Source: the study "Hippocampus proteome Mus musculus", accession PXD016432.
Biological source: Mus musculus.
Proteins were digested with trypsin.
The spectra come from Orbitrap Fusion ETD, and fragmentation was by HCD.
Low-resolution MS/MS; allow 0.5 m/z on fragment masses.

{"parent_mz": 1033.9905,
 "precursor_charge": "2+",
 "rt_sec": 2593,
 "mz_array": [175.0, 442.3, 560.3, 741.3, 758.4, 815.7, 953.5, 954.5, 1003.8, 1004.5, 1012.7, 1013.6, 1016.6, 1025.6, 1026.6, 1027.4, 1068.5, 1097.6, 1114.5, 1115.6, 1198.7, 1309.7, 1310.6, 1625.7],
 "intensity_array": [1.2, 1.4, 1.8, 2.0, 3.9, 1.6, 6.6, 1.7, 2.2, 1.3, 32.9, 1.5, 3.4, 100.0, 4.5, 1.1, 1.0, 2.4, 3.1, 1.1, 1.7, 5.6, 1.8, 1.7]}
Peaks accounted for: 175.0 is y1 +R; 560.3 is y6; 953.5 is y9 +TYE; 1068.5 is y10 +D; 1309.7 is y12 +QI; 442.3 is b3 +(carb)-RIE; 758.4 is b7; 1114.5 is b10 +QID; 741.3 is b7-NH3; 1097.6 is b10-NH3; 954.5 is y9 iso1; 1115.6 is b10 iso1; 1310.6 is y12 iso1
Best candidate: (carb)-RIEGSGDQIDTYELSGGAR (40%)
Measured neutral mass: 2065.966 Da